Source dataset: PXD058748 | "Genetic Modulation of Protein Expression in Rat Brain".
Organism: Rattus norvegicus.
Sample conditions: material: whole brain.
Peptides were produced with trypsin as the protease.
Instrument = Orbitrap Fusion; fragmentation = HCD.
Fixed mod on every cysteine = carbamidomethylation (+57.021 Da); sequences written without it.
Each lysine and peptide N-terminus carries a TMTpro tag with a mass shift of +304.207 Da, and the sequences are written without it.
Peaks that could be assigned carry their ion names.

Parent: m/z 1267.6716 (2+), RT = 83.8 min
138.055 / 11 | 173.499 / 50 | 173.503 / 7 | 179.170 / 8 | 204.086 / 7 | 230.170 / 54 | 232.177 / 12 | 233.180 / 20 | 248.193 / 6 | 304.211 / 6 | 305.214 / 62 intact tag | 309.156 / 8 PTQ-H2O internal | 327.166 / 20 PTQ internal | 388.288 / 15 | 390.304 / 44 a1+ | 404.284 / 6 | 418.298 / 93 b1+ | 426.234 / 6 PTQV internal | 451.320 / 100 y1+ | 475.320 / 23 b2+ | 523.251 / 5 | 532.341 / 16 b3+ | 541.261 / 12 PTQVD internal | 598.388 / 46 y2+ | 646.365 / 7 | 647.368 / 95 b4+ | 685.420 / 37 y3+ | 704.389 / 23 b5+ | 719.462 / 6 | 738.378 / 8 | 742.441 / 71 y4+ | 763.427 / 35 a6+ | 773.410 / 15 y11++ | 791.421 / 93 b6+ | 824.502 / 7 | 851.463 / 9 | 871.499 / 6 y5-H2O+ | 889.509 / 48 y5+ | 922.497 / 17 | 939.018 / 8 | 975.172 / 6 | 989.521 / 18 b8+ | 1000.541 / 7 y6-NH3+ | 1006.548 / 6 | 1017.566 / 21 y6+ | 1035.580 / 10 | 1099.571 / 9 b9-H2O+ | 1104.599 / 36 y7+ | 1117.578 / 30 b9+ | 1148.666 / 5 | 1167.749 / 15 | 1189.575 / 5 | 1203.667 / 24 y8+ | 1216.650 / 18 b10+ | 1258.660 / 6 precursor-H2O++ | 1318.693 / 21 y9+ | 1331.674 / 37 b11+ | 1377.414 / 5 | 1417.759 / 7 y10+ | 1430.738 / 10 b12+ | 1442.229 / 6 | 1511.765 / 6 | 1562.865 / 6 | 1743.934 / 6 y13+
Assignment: LGGDGSPTQVDVSQFGSFK
Probability: 99%
Other contenders: -
Mass error: -0.9 ppm
Share of listed intensity explained: 76%
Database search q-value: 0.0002
Order not shown by the fragments: P7-T8